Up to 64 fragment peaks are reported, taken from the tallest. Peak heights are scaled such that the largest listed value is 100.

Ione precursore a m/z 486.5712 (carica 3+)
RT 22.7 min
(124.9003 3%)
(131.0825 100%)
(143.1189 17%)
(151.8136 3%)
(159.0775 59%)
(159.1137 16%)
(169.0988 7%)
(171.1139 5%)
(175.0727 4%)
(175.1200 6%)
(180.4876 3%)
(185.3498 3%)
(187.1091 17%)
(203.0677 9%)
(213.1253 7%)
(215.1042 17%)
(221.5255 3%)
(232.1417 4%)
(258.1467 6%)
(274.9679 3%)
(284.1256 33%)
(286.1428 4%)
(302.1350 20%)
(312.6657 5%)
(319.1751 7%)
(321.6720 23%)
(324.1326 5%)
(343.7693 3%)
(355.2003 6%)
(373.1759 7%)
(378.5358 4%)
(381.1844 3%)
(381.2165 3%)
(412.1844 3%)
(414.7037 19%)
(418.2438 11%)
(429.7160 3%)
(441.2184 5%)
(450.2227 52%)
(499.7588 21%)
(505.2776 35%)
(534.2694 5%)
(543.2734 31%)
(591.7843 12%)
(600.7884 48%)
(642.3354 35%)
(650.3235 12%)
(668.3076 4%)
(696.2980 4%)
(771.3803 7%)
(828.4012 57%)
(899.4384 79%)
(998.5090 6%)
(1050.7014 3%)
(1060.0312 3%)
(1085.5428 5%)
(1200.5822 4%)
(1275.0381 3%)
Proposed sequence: SAVDSVAGEHSVSGR (confidence 0.99)
Elemental formula: C58H96N20O24
Monoisotopic mass: 1456.6906 Da
Mass error: +0.8 ppm
Intensity explained: 92%
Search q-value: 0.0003
Residues the ladder does not order: S1-A2
Peak annotations: 131.0825 (a2+), 143.1189 (internal-AV-CO), 159.0775 (b2+), 159.1137 (internal-SV-CO), 169.0988 (internal-SV-H2O), 171.1139 (internal-AV), 175.0727 (internal-DS-CO), 175.1200 (y1+), 187.1091 (internal-SV), 203.0677 (internal-DS), 215.1042 (internal-VD), 232.1417 (y2+), 258.1467 (b3+), 284.1256 (internal-VDS-H2O), 286.1428 (internal-AVD), 302.1350 (internal-VDS), 312.6657 (y6-H2O++), 319.1751 (y3+), 321.6720 (y6++), 324.1326 (internal-GEH), 373.1759 (b4+), 414.7037 (y8++), 418.2438 (y4+), 441.2184 (y9-H2O++), 450.2227 (y9++), 499.7588 (y10++), 505.2776 (y5+), 534.2694 (y11-H2O++), 543.2734 (y11++), 591.7843 (y12-H2O++), 600.7884 (y12++), 642.3354 (y6+), 650.3235 (y13++), 771.3803 (y7+), 828.4012 (y8+), 899.4384 (y9+), 998.5090 (y10+), 1085.5428 (y11+)

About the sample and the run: The protein sample was treated with trypsin for digestion. Fragmentation was carried out by HCD, with Orbitrap Exploris 480 as the instrument.